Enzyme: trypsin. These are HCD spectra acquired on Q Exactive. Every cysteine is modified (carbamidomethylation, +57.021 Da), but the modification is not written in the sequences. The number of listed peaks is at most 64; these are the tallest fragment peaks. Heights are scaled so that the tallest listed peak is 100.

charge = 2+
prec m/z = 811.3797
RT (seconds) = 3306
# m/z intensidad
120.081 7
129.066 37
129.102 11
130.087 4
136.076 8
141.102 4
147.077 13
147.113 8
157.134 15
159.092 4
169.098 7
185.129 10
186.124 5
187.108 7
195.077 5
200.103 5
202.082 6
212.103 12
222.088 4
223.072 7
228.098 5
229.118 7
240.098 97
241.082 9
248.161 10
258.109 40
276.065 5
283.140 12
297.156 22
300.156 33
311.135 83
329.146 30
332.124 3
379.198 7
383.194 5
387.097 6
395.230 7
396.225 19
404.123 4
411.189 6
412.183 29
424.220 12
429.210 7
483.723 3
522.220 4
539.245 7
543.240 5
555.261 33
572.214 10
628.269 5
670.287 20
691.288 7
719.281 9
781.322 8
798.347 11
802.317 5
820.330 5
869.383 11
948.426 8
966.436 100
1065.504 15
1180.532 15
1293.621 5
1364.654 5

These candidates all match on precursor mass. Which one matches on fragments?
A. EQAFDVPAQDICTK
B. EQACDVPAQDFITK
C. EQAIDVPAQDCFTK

C fits best. Tally of matched b and y ions: 6 for A, 6 for B and 15 for C.

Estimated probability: 99%
Interpreted peaks:
mz,ion
147.113,y_1
248.161,y_2
395.230,y_3
555.261,y_4
670.287,y_5
798.347,y_6
869.383,y_7
966.436,y_8
483.723,y_8++
1065.504,y_9
1180.532,y_10
1293.621,y_11
1364.654,y_12
258.109,b_2
329.146,b_3
129.102,y_1-H2O
130.087,y_1-NH3
781.322,y_6-NH3
948.426,y_8-H2O
240.098,b_2-H2O
241.082,b_2-NH3
311.135,b_3-H2O
424.220,b_4-H2O
539.245,b_5-H2O
141.102,int(PA-CO)
157.134,int(AI-CO)
169.098,int(PA)
185.129,int(AI)
200.103,int(QA)
229.118,int(ID)
276.065,int(DC)
297.156,int(PAQ)
300.156,int(AID)
383.194,int(DVPA)
396.225,int(VPAQ)
404.123,int(QDC)
412.183,int(PAQD)
572.214,int(PAQDC)
719.281,int(PAQDCF)
120.081,imm(F)